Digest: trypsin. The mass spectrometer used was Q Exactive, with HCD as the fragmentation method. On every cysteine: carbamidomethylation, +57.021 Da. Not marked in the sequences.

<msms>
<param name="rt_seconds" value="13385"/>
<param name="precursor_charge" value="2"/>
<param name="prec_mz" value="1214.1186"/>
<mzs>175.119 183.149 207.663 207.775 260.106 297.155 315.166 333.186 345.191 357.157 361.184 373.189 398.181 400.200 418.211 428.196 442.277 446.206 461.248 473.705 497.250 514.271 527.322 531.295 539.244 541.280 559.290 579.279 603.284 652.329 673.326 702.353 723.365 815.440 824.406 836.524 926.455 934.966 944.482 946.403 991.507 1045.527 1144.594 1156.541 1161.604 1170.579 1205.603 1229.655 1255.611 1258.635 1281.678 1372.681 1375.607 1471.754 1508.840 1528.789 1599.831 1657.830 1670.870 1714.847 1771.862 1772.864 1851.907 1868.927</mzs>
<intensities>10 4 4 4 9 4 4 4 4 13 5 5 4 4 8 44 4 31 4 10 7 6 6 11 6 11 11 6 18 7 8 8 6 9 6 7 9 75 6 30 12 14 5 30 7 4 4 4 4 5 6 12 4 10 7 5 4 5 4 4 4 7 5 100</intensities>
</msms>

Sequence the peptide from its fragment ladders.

At charge 2+, a precursor m/z of 1214.1186 gives a neutral mass of 2426.223 Da.

y-ion ladder, read starting at the C-terminus, from H2O plus a proton (19.018):
y1 175.119: +156.101 = R
y? 361.184: +186.065 = maybe W, or A + D, or E + G; order not shown
y? 603.284: +242.100 = maybe N + Q; order not shown
y? 702.353: +99.069 = V
y? 815.440: +113.087 = L/I
y? 944.482: +129.042 = E
y? 1045.527: +101.045 = T
y? 1144.594: +99.067 = V
y? 1258.635: +114.041 = N
y? 1372.681: +114.046 = N
y? 1471.754: +99.073 = V
y? 1657.830: +186.076 = W
y? 1714.847: +57.017 = G
y? 1771.862: +57.015 = G
y? 1868.927: +97.065 = P
How far from the last y ion to MH+? 558.30 = residues not identified by this step

b series from the N-terminal end, starting value H+ (1.007):
b? 446.206: +445.199 = residues not identified by this step
b? 559.290: +113.084 = L/I

Sequence with mass gaps: <445.199>LPGGWVNNVTELV<242.100><186.065>R. Leu and Ile weigh the same, so both are written L.

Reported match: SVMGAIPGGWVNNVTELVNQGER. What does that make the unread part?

- SVMGA: calculated 445.200, observed 445.199
- NQ: calculated 242.102, observed 242.100
- GE: calculated 186.064, observed 186.065
The whole peptide comes to 2426.201 Da, against 2426.223 measured.

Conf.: probable
Annotation: 1868.927 [y17]; 934.966 [y17^2]; 428.196 [b5-18]; 446.206 [b5]; 603.284 [y5]; 1045.527 [y9]; 357.157 [b4-18]; 1372.681 [y12]; 991.507 [y18^2]; 559.290 [b6]; 541.280 [b6-18]; 531.295 [a6]; 175.119 [y1]; 1471.754 [y13]; 260.106 [int MGA]; 815.440 [y7]; 702.353 [y6]; 418.211 [a5]; 1772.864 [y16 M+1]; 497.250 [int PGGWV]; 944.482 [y8]; 1258.635 [y11]; 1851.907 [y17-17]; 373.189 [int MGAI]; 1144.594 [y10]; 1657.830 [y14]; 361.184 [y3]; 398.181 [int PGGW]; 1205.603 [prec-17^2]; 1771.862 [y16]; 1714.847 [y15]; 297.155 [int NVT-18]; 315.166 [int NVT]; 400.200 [int WVN]